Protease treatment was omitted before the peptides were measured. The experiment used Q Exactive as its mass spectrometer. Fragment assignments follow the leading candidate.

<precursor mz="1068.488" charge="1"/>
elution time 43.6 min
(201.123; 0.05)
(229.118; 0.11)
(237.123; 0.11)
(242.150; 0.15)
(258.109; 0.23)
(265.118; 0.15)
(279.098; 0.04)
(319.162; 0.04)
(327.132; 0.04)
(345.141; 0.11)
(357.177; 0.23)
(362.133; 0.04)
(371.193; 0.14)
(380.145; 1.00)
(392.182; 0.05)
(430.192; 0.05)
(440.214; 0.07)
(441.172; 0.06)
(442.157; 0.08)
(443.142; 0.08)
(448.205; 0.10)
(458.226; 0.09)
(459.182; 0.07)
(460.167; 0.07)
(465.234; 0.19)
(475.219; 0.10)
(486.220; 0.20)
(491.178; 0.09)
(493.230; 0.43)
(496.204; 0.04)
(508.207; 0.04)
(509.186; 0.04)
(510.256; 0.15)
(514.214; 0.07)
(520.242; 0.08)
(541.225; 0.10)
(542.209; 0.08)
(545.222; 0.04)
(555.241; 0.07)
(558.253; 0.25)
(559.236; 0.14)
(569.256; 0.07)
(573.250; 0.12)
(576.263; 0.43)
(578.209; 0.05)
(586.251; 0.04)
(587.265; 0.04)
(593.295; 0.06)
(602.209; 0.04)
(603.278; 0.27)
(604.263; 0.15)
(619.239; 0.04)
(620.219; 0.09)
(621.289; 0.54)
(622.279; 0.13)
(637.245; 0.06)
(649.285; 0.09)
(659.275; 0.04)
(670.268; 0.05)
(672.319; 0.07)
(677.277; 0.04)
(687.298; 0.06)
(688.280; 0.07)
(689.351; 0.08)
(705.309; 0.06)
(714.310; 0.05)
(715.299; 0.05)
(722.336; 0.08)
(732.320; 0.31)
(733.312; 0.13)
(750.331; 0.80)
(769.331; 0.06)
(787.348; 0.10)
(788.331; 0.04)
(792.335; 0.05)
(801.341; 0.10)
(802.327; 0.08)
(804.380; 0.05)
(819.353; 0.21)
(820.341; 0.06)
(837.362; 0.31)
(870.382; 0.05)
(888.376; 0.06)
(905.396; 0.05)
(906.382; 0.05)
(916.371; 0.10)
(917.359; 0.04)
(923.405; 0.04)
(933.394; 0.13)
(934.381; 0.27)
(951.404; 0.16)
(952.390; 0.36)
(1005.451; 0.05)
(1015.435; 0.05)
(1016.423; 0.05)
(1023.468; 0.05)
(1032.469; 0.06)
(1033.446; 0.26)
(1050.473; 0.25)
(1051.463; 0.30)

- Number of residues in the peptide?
  A total of 9 residues.

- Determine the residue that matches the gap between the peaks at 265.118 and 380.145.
  Spacing 115.027 -> aspartate (D), residue mass 115.027.

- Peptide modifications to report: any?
  No modification to report.

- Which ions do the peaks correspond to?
  - 319.162: y3
- 448.205: y4
- 576.263: y5
- 689.351: y6
- 804.380: y7
- 265.118: b2
- 380.145: b3
- 493.230: b4
- 621.289: b5
- 750.331: b6
- 837.362: b7
- 951.404: b8
- 430.192: y4-H2O
- 558.253: y5-H2O
- 559.236: y5-NH3
- 672.319: y6-NH3
- 787.348: y7-NH3
- 475.219: b4-H2O
- 603.278: b5-H2O
- 604.263: b5-NH3
- 732.320: b6-H2O
- 819.353: b7-H2O
- 820.341: b7-NH3
- 933.394: b8-H2O
- 934.381: b8-NH3
- 237.123: a2
- 465.234: a4
- 593.295: a5
- 722.336: a6
- 923.405: a8
- 1050.473: p-H2O
- 1051.463: p-NH3
- 201.123: int(DL-CO)
- 229.118: int(DL)
- 242.150: int(LQ)
- 258.109: int(QE)
- 279.098: int(YD)
- 327.132: int(QES-H2O)
- 345.141: int(QES)
- 357.177: int(DLQ)
- 371.193: int(LQE)
- 392.182: int(YDL)
- 458.226: int(LQES)
- 459.182: int(QESN)
- 486.220: int(DLQE)
- 520.242: int(YDLQ)

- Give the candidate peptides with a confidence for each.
  TYDLQESNV
Confidence in the match: 85%

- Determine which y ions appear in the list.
  y3, y4, y5, y6 and y7.